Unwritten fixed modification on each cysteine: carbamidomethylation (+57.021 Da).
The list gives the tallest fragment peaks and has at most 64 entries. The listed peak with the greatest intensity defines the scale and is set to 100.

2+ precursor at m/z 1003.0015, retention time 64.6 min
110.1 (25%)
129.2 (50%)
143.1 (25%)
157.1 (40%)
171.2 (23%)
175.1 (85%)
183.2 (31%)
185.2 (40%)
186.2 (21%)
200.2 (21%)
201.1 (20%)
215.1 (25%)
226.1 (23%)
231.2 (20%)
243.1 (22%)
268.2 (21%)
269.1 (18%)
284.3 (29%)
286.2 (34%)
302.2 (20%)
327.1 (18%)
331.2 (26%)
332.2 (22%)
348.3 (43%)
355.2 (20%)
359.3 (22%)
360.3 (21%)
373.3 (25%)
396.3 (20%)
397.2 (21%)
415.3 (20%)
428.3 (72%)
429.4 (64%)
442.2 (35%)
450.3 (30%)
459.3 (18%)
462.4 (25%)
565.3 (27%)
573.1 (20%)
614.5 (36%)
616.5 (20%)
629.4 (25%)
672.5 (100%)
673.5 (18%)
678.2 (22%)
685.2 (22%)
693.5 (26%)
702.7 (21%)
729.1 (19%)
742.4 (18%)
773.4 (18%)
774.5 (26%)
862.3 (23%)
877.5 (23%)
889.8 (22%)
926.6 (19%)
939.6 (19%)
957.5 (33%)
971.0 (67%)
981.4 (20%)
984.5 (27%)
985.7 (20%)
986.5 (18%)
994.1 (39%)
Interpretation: no confident match

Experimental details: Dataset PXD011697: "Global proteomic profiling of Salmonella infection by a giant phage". Sample details: organism: Salmonella enterica serovar Typhimurium; material: cells; medium: M9CA medium with glucose. Proteins were proteolysed with trypsin. Measurements were performed with Orbitrap Fusion Lumos as the instrument. Fragment m/z values are accurate only to about 0.5.